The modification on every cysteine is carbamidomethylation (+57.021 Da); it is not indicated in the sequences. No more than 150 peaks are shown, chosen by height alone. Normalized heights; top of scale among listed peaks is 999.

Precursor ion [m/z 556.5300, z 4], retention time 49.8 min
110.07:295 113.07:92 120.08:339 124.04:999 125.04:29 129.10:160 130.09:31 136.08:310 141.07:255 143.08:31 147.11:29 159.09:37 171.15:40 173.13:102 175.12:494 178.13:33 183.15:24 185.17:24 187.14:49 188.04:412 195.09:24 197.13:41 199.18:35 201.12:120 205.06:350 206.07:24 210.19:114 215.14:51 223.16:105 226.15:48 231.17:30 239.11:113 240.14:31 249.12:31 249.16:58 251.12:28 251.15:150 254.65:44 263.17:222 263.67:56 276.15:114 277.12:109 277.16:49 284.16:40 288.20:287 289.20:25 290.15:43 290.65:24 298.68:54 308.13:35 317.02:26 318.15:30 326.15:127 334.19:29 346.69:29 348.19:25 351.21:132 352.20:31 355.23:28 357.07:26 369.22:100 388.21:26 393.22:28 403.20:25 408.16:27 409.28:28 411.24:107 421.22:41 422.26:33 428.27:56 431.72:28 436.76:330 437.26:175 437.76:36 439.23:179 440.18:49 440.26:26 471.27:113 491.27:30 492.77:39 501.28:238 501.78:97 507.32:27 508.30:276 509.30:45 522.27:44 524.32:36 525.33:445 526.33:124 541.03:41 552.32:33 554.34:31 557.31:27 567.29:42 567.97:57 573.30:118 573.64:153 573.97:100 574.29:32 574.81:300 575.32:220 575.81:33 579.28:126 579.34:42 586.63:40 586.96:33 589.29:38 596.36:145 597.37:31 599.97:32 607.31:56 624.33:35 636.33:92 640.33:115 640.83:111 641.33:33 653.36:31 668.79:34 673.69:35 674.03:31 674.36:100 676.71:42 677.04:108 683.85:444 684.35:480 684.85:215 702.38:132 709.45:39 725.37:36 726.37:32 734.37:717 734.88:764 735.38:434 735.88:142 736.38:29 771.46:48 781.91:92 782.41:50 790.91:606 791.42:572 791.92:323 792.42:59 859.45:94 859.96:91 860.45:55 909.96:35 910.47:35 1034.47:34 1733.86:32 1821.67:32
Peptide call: GM(ox)LSTHLTSMFEYLAPPRR
How sure: 99%
Chemical formula: C98H155N27O28S2 | Monoisotopic mass: 2222.0976 Da | Cleavages seen: 16 of 18 | From protein: Cyclin-dependent kinase 9 (CDK9, P50750) | Location: 326-344 | Precursor neutral mass: 2222.091 Da | Stretches of unproven order: G1-M2, P17-R18
Peak identities: 734.88 y12^2 iso1, 734.37 y12^2, 790.91 y13^2, 791.42 y13^2 iso1, 175.12 y1, 684.35 y11^2 iso1, 525.33 y4, 683.85 y11^2, 735.38 y12^2 iso2, 205.06 b2, 120.08 imm. F, 436.76 y7^2, 791.92 y13^2 iso2, 136.08 imm. Y, 574.81 y9^2, 110.07 imm. H, 508.30 y4-NH3, 141.07 b2-CH4SO, 501.28 y8^2, 263.17 y4^2, 575.32 y9^2 iso1, 684.85 y11^2 iso2, 439.23 LSTH internal, 437.26 y7^2 iso1, 573.64 y14^3 iso1, 251.15 HL internal, 596.36 y5, 735.88 y12^2 iso3, 351.21 PPR internal, 326.15 STH internal, 579.28 b6-CH4SO, 526.33 y4 iso1, 201.12 LS internal, 573.30 y14^3, 640.33 y10^2, 239.11 TH internal, 640.83 y10^2 iso1, 277.12 FE internal, 223.16 HL-CO internal, 173.13 LS-CO internal, 573.97 y14^3 iso2, 501.78 y8^2 iso1, 859.45 y14^2, 781.91 y13-H2O^2, 859.96 y14^2 iso1, 792.42 y13^2 iso3, 249.16 YL-CO internal, 263.67 y4^2 iso1, 428.27 y3, 860.45 y14^2 iso2, 298.68 y5^2, 215.14 LT internal, 782.41 y13-H2O^2 iso1, 440.18 FEY internal, 187.14 LT-CO internal, 277.16 YL internal, 509.30 y4-NH3 iso1, 254.65 y4-NH3^2, 290.15 a3, 197.13 LT-H2O internal, 492.77 y8-NH3^2, 709.45 y6, 437.76 y7^2 iso2, 725.37 y12-H2O^2, 909.96 y15^2, 308.13 STH-H2O internal, 910.47 y15^2 iso1, 673.69 y17^3, 641.33 y10^2 iso2, 597.37 y5 iso1, 249.12 FE-CO internal, 352.20 THL internal, 318.15 b3, 334.19 THL-H2O internal, 355.23 y6^2, 507.32 y4-H2O, 408.16 MFE internal, 348.19 YLA internal, 206.07 b2 iso1

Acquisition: The biological material was derived from Homo sapiens. Proteins were subjected to digestion with trypsin. These are HCD spectra.